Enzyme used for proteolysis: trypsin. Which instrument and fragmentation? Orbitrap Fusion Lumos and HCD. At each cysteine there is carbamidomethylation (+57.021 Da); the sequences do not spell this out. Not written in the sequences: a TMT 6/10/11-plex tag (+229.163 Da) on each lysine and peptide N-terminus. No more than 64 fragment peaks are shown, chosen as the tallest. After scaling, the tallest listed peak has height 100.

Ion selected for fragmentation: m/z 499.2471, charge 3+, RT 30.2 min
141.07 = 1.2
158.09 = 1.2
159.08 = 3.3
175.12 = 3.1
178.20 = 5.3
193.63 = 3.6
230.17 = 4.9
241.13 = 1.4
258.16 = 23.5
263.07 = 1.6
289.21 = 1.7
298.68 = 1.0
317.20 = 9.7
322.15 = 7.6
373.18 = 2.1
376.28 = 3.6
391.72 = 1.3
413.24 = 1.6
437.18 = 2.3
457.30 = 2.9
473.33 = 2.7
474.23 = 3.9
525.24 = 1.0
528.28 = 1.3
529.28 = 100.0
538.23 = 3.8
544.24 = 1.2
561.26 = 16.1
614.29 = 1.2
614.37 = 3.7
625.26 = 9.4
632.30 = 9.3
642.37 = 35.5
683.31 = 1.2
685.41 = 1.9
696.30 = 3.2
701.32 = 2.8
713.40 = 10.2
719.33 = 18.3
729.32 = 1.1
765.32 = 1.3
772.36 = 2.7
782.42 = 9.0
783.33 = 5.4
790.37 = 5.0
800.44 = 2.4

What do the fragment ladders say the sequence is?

The neutral mass of the precursor (m/z 499.2471, 3+) is 1494.719 Da.

y series | from C-terminus | start H2O + H+ (19.018):
y1 175.12: +156.10 = R
y2 322.15: +147.03 = M(+15.99)
y3 437.18: +115.03 = D
y4 538.23: +101.05 = T
y5 625.26: +87.03 = S
y6 696.30: +71.04 = A
y7 783.33: +87.03 = S
From the final y ion to the whole peptide (MH+): 712.40 = a stretch of undetermined residues

b series, N-terminal residue first, counted from a proton (1.007):
b1 317.20: +316.19 = S with the terminal +229.16
b3 529.28: +212.08 = possibly D + P
b4 642.37: +113.09 = L/I
b5 713.40: +71.03 = A
b6 800.44: +87.04 = S

Together the steps give S(212.08 Da)LASASTDM[+15.9949]R, with each open stretch written as its mass. L stands for leucine or isoleucine, which have the same mass.

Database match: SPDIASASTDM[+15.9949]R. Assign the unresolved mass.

212.08: PD, 212.080 by calculation
Total: 1494.719 Da calculated, 1494.719 Da from the precursor.

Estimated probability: 99%
Marked peaks:
- 141.07: int. AS-H2O
- 158.09: y1-NH3+
- 159.08: int. AS
- 175.12: y1+
- 230.17: whole tag
- 258.16: y2-CH4SO+
- 263.07: int. DM[+15.9949]
- 289.21: a1+
- 317.20: b1+
- 322.15: y2+
- 373.18: y3-CH4SO+
- 437.18: y3+
- 474.23: y4-CH4SO+
- 529.28: b3+
- 538.23: y4+
- 561.26: y5-CH4SO+
- 614.37: a4+
- 625.26: y5+
- 632.30: y6-CH4SO+
- 642.37: b4+
- 685.41: a5+
- 696.30: y6+
- 713.40: b5+
- 719.33: y7-CH4SO+
- 765.32: y7-H2O+
- 782.42: b6-H2O+
- 783.33: y7+
- 790.37: y8-CH4SO+
- 800.44: b6+